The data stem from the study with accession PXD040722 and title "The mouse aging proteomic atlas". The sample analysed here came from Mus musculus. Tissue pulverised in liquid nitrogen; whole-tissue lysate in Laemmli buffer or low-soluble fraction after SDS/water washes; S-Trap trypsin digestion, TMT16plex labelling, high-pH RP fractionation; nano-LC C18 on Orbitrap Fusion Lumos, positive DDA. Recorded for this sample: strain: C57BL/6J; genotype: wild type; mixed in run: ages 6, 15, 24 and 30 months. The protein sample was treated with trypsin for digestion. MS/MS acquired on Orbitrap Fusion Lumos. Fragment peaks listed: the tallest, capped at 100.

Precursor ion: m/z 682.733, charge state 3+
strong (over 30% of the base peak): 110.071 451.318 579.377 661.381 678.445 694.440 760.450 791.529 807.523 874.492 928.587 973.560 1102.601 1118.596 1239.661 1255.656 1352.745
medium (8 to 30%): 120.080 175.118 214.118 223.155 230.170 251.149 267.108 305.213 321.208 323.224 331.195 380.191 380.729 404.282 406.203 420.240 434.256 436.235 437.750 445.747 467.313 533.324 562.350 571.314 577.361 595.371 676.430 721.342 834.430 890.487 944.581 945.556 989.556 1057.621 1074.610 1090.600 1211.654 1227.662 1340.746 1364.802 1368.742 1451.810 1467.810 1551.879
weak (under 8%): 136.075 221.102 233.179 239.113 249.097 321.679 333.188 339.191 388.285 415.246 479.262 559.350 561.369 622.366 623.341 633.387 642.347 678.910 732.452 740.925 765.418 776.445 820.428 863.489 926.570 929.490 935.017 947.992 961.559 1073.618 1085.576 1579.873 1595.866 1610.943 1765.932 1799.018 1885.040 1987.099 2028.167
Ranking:
1) (tmtpro)-DLQVNVEH(ox)LVQK(tmtpro): moderate
Measured neutral mass: 2045.177 Da
Fragment ions: immonium H at 110.07, b7 at 1102.60, y3 at 678.45, b8 at 1255.66, b3 at 661.38, b5 at 874.49, y1 at 451.32, y2 at 579.38, b6 at 973.56, y4 at 791.53, b4 at 760.45, b9 at 1368.74, b1 at 420.24, y2-NH3 at 562.35, y5 at 944.58, b2 at 533.32, internal VN at 214.12, a7 at 1074.61, a8 at 1227.66, whole tag at 305.21, b10 at 1467.81, a9 at 1340.75, y6 at 1073.62, a3 at 633.39, b7-NH3 at 1085.58, y2-H2O at 561.37, b11 at 1595.87, a4 at 732.45